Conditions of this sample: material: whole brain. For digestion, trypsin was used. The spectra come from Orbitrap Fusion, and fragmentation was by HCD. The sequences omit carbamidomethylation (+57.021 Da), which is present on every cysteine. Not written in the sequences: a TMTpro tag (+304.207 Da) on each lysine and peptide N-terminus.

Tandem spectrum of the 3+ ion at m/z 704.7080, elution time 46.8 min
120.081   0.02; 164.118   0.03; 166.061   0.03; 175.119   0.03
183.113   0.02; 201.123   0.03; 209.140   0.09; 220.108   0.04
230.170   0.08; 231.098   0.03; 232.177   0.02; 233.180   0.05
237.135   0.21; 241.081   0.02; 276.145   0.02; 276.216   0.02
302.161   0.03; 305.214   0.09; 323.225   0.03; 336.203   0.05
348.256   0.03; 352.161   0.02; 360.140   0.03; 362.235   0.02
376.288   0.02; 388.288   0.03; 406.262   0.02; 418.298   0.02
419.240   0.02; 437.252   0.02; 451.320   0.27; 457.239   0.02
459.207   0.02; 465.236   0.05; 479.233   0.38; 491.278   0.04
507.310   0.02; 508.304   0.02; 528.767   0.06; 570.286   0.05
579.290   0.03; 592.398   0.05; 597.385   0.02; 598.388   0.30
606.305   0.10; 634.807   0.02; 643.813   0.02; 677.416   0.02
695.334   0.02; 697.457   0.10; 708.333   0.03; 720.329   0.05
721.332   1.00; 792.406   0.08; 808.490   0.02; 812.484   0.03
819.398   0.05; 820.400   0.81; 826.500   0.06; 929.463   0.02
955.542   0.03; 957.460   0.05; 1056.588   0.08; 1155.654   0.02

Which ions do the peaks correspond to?
451.320: y1
598.388: y2
697.457: y3
826.500: y4
955.542: y5
1056.588: y6
1155.654: y7
362.235: b1
491.278: b2
606.305: b3
721.332: b4
820.400: b5
957.460: b6
479.233: b6 2+
528.767: b7 2+
579.290: b8 2+
643.813: b9 2+
708.333: b10 2+
808.490: y4-H2O
570.286: b8-H2O 2+
634.807: b9-H2O 2+
792.406: a5
929.463: a6
183.113: VT-H2O internal
201.123: VT internal
209.140: VH-CO internal
231.098: TE internal
237.135: VH internal
336.203: VHV internal
352.161: DVH internal
360.140: TEE internal
437.252: VHVT internal
459.207: VTEE internal
120.081: imm F
305.214: tag ion

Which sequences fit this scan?
GEDDVHVTEEVFK (firm)